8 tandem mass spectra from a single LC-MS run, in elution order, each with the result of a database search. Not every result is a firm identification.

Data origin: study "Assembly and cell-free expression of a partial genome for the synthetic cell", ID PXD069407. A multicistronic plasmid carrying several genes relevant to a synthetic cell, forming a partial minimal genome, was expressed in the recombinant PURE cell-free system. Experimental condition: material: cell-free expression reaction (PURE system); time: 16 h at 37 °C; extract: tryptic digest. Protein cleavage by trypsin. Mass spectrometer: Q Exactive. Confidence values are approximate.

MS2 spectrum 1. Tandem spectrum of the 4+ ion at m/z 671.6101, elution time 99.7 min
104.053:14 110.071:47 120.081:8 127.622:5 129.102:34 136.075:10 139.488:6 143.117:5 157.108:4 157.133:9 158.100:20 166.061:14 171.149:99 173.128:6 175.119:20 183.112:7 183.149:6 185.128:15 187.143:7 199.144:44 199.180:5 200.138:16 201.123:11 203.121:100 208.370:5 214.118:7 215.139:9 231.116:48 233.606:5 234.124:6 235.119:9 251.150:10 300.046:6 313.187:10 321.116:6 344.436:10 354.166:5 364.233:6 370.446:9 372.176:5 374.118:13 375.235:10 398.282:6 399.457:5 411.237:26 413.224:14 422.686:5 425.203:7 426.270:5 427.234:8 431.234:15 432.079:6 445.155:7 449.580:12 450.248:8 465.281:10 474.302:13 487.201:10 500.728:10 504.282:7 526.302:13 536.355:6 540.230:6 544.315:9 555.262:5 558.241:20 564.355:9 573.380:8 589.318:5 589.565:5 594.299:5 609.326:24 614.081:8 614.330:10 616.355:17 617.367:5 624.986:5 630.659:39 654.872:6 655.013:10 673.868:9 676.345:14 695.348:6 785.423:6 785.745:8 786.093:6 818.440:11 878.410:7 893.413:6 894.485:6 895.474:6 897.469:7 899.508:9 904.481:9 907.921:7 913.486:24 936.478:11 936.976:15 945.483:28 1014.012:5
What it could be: {"MVVTLIHPIAM[Oxidation]DDGLRFAIREGGR": "high, 90%"}
Cleavages seen: 9 of 23; Protein match: Elongation factor Tu (tufA, P0A6N3)
Fragment matches:
immonium M 104.053
immonium H 110.071
immonium F 120.081
y1-H2O 157.108
y1 175.119
a2 203.121
b2 231.116
internal LIH 364.233
y11+++ 411.237
b4-H2O 413.224
b4 431.234
y12+++ 449.580
internal TLIH 465.281
b5-H2O 526.302
b5 544.315
y21++++ 589.318
y21++++ isotope 589.565
y22++++ 614.081
y22++++ isotope 614.330
y11++ 616.355
y17+++ 630.659
y12++ 673.868
y18+++ 676.345
y21+++ 785.423
y22+++ 818.440
y17-CH4SO++ 913.486
y17-H2O++ 936.478
y17-NH3++ 936.976
y17++ 945.483
y18++ 1014.012

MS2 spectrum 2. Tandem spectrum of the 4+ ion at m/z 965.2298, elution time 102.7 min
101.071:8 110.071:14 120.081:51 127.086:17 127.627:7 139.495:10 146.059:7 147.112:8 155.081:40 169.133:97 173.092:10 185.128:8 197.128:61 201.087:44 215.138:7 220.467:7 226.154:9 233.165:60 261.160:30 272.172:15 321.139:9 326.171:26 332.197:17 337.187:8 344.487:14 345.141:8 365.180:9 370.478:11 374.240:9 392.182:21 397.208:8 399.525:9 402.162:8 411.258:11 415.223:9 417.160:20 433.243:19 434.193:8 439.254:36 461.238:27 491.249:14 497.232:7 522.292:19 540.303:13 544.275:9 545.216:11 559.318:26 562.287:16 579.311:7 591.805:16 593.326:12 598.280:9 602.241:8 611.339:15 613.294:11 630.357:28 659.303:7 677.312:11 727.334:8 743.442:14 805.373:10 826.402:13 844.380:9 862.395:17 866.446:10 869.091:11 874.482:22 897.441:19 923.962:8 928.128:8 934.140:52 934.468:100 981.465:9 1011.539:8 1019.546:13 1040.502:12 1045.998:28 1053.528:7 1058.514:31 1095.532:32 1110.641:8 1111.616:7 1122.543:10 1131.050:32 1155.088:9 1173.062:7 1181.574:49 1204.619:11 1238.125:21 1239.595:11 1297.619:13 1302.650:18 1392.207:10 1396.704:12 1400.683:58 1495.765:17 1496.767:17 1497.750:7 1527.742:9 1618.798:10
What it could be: {"FLAETDQGPVPVEITAVEDDHVVVDGNHMLAGQNLK": "very high, 99%"}
Cleavages seen: 28 of 35; Protein match: FKBP-type peptidyl-prolyl cis-trans isomerase SlyD (slyD, P0A9L1)
Fragment matches:
immonium Q 101.071
immonium H 110.071
immonium F 120.081
internal GP-CO 127.086
y1 147.112
internal GP 155.081
internal PV-CO 169.133
internal TA 173.092
internal LA 185.128
internal PV 197.128
internal AE 201.087
internal IT 215.138
a2 233.165
b2 261.160
internal PVE 326.171
b3 332.197
internal TDQ 345.141
y3 374.240
internal TDQG 402.162
internal AETD 417.160
a4 433.243
internal PVEI 439.254
b4 461.238
internal PVPVE 522.292
internal PVEIT 540.303
b5-H2O 544.275
y5 559.318
b5 562.287
y11++ 591.805
internal PVEITA 611.339
y6 630.357
b6-H2O 659.303
b6 677.312
y7 743.442
b7 805.373
b8-H2O 844.380
b8 862.395
y16++ 866.446
y8 874.482
y17++ 923.962
y26+++ 934.140
y26+++ isotope 934.468
y18++ 981.465
y9 1011.539
b10-H2O 1040.502
y19++ 1045.998
b10 1058.514
y20++ 1095.532
y21-NH3++ 1122.543
y21++ 1131.050
b22-H2O++ 1173.062
y22++ 1181.574
y23++ 1238.125
y12 1297.619
y24++ 1302.650
y13 1396.704
y26++ 1400.683
y14 1495.765
b14 1496.767

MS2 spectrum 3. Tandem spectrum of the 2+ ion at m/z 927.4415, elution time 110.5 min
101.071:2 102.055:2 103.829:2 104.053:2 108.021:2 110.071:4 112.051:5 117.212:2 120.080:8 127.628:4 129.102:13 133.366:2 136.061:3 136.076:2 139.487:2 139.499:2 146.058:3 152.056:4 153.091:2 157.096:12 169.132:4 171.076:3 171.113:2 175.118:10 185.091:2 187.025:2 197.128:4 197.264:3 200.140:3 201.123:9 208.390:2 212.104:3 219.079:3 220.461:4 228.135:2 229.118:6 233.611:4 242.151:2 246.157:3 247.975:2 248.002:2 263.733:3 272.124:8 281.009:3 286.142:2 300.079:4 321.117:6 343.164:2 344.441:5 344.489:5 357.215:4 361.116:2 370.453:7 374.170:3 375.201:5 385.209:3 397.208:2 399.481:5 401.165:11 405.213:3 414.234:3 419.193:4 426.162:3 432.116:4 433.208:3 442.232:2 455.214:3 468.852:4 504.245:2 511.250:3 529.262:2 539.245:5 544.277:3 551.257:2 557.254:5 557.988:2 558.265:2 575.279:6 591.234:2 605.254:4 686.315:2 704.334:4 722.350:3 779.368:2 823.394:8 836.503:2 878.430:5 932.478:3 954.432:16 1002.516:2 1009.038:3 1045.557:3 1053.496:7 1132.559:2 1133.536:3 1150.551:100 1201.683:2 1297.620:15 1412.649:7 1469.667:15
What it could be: {"GVDLGDFPVMTFAEAER": "very high, 99%"}
Cleavages seen: 14 of 16; Protein match: Aspartate--tRNA ligase (aspS, Q8XCI7)
Fragment matches:
immonium E 102.055
immonium M 104.053
immonium F 120.080
a2 129.102
b2 157.096
internal PV-CO 169.132
internal LG 171.113
y1 175.118
internal PV 197.128
internal DL-CO 201.123
internal DL 229.118
b3 272.124
internal DLG 286.142
a4 357.215
y3 375.201
b4 385.209
internal DLGD 401.165
a5 414.234
internal FAEA 419.193
internal LGDF 433.208
b5 442.232
y4 504.245
a6 529.262
b6-H2O 539.245
b6 557.254
y5 575.279
b7-H2O 686.315
b7 704.334
y6 722.350
y7 823.394
y8 954.432
y9 1053.496
y10-H2O 1132.559
y10-NH3 1133.536
y10 1150.551
y11 1297.620
y12 1412.649
y13 1469.667

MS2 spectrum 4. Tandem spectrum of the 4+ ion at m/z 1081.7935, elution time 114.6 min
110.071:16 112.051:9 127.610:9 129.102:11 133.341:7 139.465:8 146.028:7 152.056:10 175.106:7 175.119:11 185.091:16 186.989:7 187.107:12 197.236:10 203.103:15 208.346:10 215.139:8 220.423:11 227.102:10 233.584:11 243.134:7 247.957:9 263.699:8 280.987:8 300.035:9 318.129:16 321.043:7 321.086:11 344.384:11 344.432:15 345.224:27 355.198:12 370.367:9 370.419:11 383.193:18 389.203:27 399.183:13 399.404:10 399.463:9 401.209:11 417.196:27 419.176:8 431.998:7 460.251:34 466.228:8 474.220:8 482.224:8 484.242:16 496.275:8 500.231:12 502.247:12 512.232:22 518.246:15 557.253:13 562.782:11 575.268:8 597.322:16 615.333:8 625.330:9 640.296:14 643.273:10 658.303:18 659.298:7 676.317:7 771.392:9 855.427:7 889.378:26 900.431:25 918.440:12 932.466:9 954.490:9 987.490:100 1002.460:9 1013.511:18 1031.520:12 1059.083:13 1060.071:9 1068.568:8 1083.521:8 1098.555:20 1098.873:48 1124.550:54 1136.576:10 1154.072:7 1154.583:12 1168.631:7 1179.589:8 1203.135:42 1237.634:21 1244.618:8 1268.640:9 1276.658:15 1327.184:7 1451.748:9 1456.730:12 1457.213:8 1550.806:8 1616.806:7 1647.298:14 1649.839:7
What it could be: {"TTDVTGTIELPEGVEMVM[Oxidation]PGDNIKMVVTLIHPIAMDDGLR": "moderate, 70%", "TTDVTGTIELPEGVEM[Oxidation]VMPGDNIKMVVTLIHPIAMDDGLR": "very low, 15%"}
Positional isomers that this scan does not fully resolve.
Protein match: Elongation factor Tu (tufA, P0A6N3)
Fragment matches (top candidate):
immonium H 110.071
a2 175.106
y1 175.119
b2-H2O 185.091
b2 203.103
internal TI 215.139
internal PE 227.102
internal IE 243.134
b3 318.129
y3 345.224
internal PEGV 383.193
a4 389.203
b4-H2O 399.183
b4 417.196
y4 460.251
b5-H2O 500.231
internal PEGVE 512.232
b5 518.246
b6-H2O 557.253
y10++ 562.782
b6 575.268
internal PGDNIK 625.330
internal PEGVEM 643.273
b7-H2O 658.303
b7 676.317
b8-H2O 771.392
b9-H2O 900.431
b9 918.440
y9 987.490
b10-H2O 1013.511
b10 1031.520
y19-NH3++ 1060.071
y19++ 1068.568
y30+++ 1098.555
y10 1124.550
y22++ 1203.135
y11 1237.634
y23++ 1276.658
y13 1451.748
y14 1550.806
y30++ 1647.298

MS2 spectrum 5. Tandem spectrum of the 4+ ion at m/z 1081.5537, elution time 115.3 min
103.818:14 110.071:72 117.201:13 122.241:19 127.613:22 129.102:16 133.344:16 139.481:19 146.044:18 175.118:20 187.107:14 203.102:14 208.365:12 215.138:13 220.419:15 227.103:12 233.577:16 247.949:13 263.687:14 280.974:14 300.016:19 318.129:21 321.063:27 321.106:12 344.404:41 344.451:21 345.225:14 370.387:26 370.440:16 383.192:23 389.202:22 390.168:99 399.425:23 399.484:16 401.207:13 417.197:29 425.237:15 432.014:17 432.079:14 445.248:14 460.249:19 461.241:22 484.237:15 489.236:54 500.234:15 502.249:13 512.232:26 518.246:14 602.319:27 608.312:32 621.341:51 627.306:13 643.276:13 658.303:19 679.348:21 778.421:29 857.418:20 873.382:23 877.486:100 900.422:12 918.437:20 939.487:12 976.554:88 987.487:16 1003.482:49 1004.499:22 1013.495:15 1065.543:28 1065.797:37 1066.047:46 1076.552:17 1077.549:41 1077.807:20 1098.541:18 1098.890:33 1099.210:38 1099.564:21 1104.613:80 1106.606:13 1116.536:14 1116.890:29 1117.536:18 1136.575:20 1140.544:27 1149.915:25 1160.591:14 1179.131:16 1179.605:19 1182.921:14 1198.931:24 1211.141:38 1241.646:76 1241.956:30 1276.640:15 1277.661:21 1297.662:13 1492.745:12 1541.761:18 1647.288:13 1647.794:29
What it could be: {"M[Oxidation]ELVLKDAQSALTVSETTFGRDFNEALVHQVVVAYAAGAR": "high, 90%"}
Cleavages seen: 13 of 39; Protein match: Large ribosomal subunit protein uL4 (rplD, P60725)
Fragment matches:
immonium H 110.071
y1 175.118
b3 390.168
b4-CH4SO 425.237
y5 445.248
a4 461.241
b4 489.236
b5 602.319
y6 608.312
y12++ 621.341
y7 679.348
y8 778.421
y9 877.486
y10 976.554
y11 1104.613
y32+++ 1136.575
b28++ 1541.761
Apparently also in the isolation window: TTDVTGTIELPEGVEMVM[Oxidation]PGDNIKMVVTLIHPIAMDDGLR (4+, m/z 1081.79): b2 203.102, b3 318.129, y3 345.225, b4 417.197, y4 460.249, b5 518.246, b9 918.437, y9 987.487

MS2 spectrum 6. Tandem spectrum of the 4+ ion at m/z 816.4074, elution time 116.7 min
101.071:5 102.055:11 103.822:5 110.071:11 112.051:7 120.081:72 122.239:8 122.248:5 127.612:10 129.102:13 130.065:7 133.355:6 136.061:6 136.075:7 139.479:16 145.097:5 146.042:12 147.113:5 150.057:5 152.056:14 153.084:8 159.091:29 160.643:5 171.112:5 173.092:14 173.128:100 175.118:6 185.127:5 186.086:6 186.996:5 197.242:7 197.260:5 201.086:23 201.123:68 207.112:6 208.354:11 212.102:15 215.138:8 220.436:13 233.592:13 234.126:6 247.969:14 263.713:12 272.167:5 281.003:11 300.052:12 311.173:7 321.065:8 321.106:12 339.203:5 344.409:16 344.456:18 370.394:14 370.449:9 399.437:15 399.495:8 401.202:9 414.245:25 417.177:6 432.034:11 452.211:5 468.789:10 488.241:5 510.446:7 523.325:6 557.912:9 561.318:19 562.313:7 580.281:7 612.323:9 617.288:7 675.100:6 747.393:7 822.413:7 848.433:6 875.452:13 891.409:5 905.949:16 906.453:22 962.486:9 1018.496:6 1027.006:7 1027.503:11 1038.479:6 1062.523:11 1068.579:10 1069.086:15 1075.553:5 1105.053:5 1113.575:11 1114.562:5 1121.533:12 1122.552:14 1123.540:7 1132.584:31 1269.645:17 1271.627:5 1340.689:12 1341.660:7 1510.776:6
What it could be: {"SLAESFAANFTAELDNAGLAHGTVQWFAAPR": "very high, 99%"}
Cleavages seen: 21 of 30; Protein match: Glycine--tRNA ligase beta subunit (glyS, P67031)
Fragment matches:
immonium Q 101.071
immonium E 102.055
immonium H 110.071
immonium F 120.081
internal TA-CO 145.097
immonium W 159.091
internal GL 171.112
internal TA 173.092
a2 173.128
y1 175.118
internal LA 185.127
internal AN 186.086
internal AE 201.086
b2 201.123
y2 272.167
b4 401.202
y4 414.245
b5 488.241
y5 561.318
b6-H2O 617.288
y6 747.393
y16++ 848.433
y7 875.452
b9 891.409
y17++ 905.949
y17++ isotope 906.453
y18++ 962.486
y19-NH3++ 1018.496
y19++ 1027.006
y19++ isotope 1027.503
b10 1038.479
y20++ 1062.523
y9 1075.553
y10-H2O 1114.562
b11-H2O 1121.533
y10 1132.584
y11 1269.645
y12 1340.689
y14 1510.776

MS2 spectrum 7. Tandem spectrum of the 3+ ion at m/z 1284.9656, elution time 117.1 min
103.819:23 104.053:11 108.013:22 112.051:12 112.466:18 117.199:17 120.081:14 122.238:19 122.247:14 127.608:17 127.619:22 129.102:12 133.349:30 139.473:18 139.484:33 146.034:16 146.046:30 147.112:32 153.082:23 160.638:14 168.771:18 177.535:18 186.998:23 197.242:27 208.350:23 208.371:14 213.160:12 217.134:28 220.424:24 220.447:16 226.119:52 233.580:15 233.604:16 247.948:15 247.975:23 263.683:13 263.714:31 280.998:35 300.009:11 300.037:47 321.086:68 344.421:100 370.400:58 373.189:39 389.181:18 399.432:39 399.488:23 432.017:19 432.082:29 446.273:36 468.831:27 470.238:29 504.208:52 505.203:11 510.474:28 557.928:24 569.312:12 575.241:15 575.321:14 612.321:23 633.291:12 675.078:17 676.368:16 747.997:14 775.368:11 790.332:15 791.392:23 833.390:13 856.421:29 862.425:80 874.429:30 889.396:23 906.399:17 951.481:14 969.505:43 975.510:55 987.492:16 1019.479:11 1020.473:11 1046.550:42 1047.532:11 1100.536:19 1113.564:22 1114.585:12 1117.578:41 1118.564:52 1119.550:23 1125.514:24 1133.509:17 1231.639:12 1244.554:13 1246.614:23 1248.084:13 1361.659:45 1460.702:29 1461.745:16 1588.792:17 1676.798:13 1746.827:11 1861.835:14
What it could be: {"VLCGITADTIMLQPFPQYDASQVDEAALADTEWLK": "very high, 99%"}
Cleavages seen: 20 of 34; Protein match: Valine--tRNA ligase (valS, Q8XCB3)
Fragment matches:
immonium M 104.053
immonium F 120.081
y1-H2O 129.102
y1 147.112
b2 213.160
b4 373.189
internal PQY 389.181
y3 446.273
internal MLQP 470.238
internal PQYD 504.208
b6-H2O 569.312
internal PQYDA 575.241
y4 575.321
y5 676.368
y6 791.392
b9-H2O 856.421
y7 862.425
b9 874.429
b10-H2O 969.505
y8 975.510
y9 1046.550
b11-H2O 1100.536
y10 1117.578
b11 1118.564
y20++ 1125.514
b12 1231.639
y11 1246.614
y12 1361.659
y13 1460.702
y14 1588.792
y16 1746.827

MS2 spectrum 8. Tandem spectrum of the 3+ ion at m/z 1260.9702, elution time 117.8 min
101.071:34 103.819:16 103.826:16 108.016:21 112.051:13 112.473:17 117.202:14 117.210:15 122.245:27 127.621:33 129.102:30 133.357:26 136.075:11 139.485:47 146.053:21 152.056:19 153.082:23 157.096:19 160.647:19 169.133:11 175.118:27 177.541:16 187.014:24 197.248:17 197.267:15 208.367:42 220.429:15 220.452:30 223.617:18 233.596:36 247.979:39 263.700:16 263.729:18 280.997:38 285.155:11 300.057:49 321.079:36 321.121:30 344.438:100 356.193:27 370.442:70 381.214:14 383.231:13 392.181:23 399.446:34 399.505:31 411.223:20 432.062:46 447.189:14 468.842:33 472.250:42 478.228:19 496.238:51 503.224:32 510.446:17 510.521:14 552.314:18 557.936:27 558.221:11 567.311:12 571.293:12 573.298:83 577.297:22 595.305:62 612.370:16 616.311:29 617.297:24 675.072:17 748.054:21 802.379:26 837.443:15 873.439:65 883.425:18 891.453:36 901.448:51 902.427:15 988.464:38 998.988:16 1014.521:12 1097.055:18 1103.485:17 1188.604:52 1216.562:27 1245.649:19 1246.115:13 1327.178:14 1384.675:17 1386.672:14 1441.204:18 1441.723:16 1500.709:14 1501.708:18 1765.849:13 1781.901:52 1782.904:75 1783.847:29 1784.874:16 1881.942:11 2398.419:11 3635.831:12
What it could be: {"GVQAM[Oxidation]LDAVIDYLPSPVDVPAINGILDDGKDTPAER": "very high, 99%"}
Cleavages seen: 19 of 35; Protein match: Elongation factor G (fusA, P0A6N0)
Fragment matches:
immonium Q 101.071
a2 129.102
immonium Y 136.075
b2 157.096
y1 175.118
b3 285.155
b4 356.193
internal PSPV 381.214
internal IDY 392.181
internal PVDV 411.223
internal AM[Oxidation]LD 447.189
y4 472.250
internal PSPVD 496.238
b5 503.224
b6-CH4SO 552.314
y5 573.298
internal PSPVDV 595.305
b6 616.311
b8 802.379
b9-CH4SO 837.443
y8 873.439
b9-H2O 883.425
y17++ 891.453
b9 901.448
y9 988.464
b10 1014.521
y10 1103.485
y23++ 1188.604
y11 1216.562
y13 1386.672
y14 1500.709
y14 isotope 1501.708
y17 1781.901
y17 isotope 1782.904